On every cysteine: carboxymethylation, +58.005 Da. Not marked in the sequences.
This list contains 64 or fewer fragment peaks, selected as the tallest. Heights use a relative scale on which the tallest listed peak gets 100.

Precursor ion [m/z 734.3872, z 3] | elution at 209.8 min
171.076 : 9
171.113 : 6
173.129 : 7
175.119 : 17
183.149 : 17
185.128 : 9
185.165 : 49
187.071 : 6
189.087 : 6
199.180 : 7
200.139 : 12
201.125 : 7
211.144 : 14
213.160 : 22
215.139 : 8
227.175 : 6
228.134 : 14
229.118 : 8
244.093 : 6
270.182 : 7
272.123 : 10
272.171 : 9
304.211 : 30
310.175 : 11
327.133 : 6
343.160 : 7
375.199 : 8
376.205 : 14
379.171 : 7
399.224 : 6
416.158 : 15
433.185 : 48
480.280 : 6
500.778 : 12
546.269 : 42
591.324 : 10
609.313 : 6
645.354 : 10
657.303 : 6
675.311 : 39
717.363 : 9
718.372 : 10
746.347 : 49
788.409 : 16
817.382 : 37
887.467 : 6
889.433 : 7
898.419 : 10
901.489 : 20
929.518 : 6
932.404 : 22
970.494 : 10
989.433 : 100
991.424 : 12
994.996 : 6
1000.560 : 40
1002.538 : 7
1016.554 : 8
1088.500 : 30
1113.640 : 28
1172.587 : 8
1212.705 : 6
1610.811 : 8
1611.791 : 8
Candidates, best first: {"VIGPSHPIQALVGDAAELPCR": "99%"}
Mods: only the fixed ones
Elemental formula: C96H157N27O30S
Bonds covered: 14 of 20
Protein match: Myelin-oligodendrocyte glycoprotein (MOG, Q29ZQ1)
Precursor neutral mass: 2200.140 Da
Order not fixed by the main ion series: V1-I2, P4-H6, P7-Q9, P19-C20
Matched peaks: 171.113 [int IG]; 175.119 [y1]; 183.149 [int PI-CO]; 185.128 [int AL]; 185.165 [a2]; 187.071 [int DA]; 211.144 [int PI]; 213.160 [b2]; 244.093 [int GDA]; 270.182 [b3]; 272.123 [int VGD]; 343.160 [int VGDA]; 379.171 [int GPSH]; 416.158 [y3-NH3]; 433.185 [y3]; 500.778 [b10++]; 546.269 [y4]; 591.324 [b6]; 657.303 [y5-H2O]; 675.311 [y5]; 746.347 [y6]; 817.382 [y7]; 929.518 [b9]; 932.404 [y8]; 989.433 [y9]; 994.996 [y19++]; 1000.560 [b10]; 1088.500 [y10]; 1113.640 [b11]; 1212.705 [b12]; 1610.811 [y15]

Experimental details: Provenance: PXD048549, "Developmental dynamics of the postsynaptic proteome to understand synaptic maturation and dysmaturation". The study's record names Callithrix jacchus and Mus musculus. Digestion of the proteins employed trypsin. Acquisition: HCD on Q Exactive HF-X.